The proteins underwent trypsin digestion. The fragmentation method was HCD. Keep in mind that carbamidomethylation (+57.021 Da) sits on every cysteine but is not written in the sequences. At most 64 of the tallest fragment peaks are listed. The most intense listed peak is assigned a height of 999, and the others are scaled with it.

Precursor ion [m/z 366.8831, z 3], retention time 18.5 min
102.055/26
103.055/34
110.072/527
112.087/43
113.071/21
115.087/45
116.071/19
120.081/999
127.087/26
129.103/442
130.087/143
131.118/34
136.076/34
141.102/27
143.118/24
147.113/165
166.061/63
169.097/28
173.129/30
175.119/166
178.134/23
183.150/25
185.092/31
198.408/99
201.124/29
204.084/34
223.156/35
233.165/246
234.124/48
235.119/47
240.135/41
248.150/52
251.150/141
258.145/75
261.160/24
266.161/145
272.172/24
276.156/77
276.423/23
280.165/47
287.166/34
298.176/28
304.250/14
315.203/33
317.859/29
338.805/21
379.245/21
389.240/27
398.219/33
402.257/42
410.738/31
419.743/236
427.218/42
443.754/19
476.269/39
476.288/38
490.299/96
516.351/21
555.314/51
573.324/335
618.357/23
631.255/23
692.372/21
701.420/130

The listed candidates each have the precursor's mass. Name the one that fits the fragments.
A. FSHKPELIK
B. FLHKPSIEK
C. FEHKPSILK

B, which is FLHKPSIEK. b and y ions matched in the spectrum: 2 for A, 11 for B and 2 for C.

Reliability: near certain
Matched peaks:
- 147.11: y1 +K
- 276.16: y2 +E
- 389.24: y3 +I
- 476.27: y4 +S
- 573.32: y5 +P
- 287.17: y5(2+)
- 701.42: y6 +K
- 419.74: y7(2+) +H
- 280.17: y7(3+)
- 476.29: y8(2+) +L
- 317.86: y8(3+)
- 261.16: b2 +FL
- 398.22: b3 +H
- 129.10: y1-H2O
- 130.09: y1-NH3
- 258.15: y2-H2O
- 555.31: y5-H2O
- 410.74: y7-H2O(2+)
- 233.17: a2
- 173.13: internal SI-CO
- 185.09: internal PS
- 201.12: internal SI
- 223.16: internal LH-CO
- 251.15: internal LH
- 266.16: internal HK
- 298.18: internal PSI
- 379.25: internal LHK
- 427.22: internal PSIE
- 102.06: E immonium
- 110.07: H immonium
- 120.08: F immonium